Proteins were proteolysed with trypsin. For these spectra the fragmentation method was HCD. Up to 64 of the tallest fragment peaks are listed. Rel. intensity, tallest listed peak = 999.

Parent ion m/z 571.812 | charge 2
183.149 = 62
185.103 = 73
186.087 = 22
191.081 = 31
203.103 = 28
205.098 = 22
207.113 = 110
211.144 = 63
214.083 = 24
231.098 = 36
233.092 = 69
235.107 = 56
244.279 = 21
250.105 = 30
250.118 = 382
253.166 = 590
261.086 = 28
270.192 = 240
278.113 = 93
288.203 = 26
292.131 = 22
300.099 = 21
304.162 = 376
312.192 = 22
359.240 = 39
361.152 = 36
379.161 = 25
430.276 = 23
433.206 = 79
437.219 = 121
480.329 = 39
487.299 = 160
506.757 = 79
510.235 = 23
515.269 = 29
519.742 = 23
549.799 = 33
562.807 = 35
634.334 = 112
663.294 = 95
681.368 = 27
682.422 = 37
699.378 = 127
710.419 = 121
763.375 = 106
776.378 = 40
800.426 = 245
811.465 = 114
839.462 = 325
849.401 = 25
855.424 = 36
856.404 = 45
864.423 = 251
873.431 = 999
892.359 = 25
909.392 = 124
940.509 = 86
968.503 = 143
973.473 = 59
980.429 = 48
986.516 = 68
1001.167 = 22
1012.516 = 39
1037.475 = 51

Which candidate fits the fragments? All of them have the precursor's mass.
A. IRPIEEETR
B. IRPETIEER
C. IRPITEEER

Pick C, IRPITEEER.

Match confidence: 99%
Fragment matches:
  873.431 y7
  253.166 b2-NH3
  304.162 y2
  839.462 b7
  270.192 b2
  968.503 b8
  437.219 y7(2+)
  710.419 b6
  811.465 a7
  663.294 y5
  940.509 a8
  506.757 y8-NH3(2+)
  433.206 y3
  211.144 PI internal
  183.149 PI-CO internal
  856.404 y7-NH3
  776.378 y6
  480.329 b4
  682.422 a6
  231.098 TE internal
  855.424 y7-H2O
  562.807 precursor-H2O(2+)
  515.269 y8(2+)
  203.103 TE-CO internal
  312.192 PIT internal